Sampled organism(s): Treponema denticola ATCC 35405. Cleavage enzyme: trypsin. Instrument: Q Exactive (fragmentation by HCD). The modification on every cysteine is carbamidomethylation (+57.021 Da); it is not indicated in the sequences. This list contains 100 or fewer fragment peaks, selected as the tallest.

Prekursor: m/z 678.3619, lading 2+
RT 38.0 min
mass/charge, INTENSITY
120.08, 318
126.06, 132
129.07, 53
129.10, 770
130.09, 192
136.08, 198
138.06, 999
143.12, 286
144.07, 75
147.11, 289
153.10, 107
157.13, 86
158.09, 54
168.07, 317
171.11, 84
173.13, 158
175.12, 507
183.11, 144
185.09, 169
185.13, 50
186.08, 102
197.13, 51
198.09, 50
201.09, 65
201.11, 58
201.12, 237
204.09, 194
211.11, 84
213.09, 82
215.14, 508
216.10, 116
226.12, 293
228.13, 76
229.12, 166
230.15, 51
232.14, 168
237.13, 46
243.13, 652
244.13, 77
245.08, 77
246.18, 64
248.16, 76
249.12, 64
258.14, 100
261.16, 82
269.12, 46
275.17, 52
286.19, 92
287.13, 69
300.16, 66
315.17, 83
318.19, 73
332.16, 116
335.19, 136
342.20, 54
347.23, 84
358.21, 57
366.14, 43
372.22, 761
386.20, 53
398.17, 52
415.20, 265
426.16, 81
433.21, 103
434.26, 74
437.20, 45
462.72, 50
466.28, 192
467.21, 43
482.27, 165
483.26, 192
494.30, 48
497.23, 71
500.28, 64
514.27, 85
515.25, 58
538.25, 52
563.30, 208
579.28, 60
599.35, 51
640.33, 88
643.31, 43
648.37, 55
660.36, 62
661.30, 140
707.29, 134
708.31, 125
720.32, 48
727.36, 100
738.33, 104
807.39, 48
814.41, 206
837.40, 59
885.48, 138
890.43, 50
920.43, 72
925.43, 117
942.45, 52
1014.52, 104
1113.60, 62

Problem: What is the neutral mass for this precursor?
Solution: That works out to 1354.709 Da: (m/z − 1.00728) × 2.

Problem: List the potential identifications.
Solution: LEVEASQVQPQK
Conf.: 99%

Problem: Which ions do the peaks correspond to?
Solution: 147.11 is y1 | 275.17 is y2 | 372.22 is y3 | 500.28 is y4 | 599.35 is y5 | 885.48 is y8 | 1014.52 is y9 | 1113.60 is y10 | 243.13 is b2 | 342.20 is b3 | 129.10 is y1-H2O | 130.09 is y1-NH3 | 258.14 is y2-NH3 | 483.26 is y4-NH3 | 215.14 is a2 | 269.12 is int ASQ-H2O | 287.13 is int ASQ | 300.16 is int VEA | 315.17 is int SQV | 386.20 is int ASQV

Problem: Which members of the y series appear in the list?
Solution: y1, y2, y3, y4, y5, y8, y9 and y10.